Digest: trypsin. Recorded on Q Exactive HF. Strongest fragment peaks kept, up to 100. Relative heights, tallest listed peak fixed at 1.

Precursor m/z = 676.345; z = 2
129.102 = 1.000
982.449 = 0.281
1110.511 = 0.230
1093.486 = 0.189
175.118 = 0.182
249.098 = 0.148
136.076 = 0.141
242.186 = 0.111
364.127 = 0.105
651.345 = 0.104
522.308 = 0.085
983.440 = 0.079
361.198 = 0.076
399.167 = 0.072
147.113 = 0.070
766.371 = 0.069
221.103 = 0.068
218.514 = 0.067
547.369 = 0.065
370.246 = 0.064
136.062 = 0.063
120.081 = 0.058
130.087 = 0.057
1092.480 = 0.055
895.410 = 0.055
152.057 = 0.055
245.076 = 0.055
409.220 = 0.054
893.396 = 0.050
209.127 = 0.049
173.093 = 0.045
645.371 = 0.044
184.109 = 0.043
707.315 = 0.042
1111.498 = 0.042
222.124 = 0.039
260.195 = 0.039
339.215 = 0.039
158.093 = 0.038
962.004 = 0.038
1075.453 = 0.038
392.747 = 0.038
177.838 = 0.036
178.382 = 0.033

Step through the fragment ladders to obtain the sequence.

Precursor (2+) at m/z 676.345: neutral mass 1350.675 Da.

y-ion series, C-terminus onward, starting at 19.018 (water plus a proton):
y1 175.118: +156.100 = R
y3 409.220: +234.102 = a gap consistent with A + Y, or F + S, or H + P
y4 522.308: +113.088 = L/I
y5 651.345: +129.037 = E
y6 766.371: +115.026 = D
y7 895.410: +129.039 = E
y8 982.449: +87.039 = S
y9 1110.511: +128.062 = Q
Last y ion to MH+: 241.17 = a gap consistent with K + L/I

Take a proton (1.007) as the start and read the b series from the N-terminus:
b2 242.186: +241.179 = a gap consistent with K + L/I
b3 370.246: +128.060 = Q

These steps get as far as {241.179}QSEDEL{234.102}R, leaving the gaps open. Each L may be isoleucine.

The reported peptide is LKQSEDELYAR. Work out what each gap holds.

LK accounts for the 241.179 gap (calc. 241.179).
YA accounts for the 234.102 gap (calc. 234.100).
Whole peptide: calculated 1350.678 Da, measured 1350.675.

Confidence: 0.99
Ions assigned: 982.449 is y8+; 1110.511 is y9+; 1093.486 is y9-NH3+; 175.118 is y1+; 136.076 is imm. Y; 242.186 is b2+; 651.345 is y5+; 522.308 is y4+; 766.371 is y6+; 370.246 is b3+; 1092.480 is y9-H2O+; 895.410 is y7+; 409.220 is y3+; 158.093 is y1-NH3+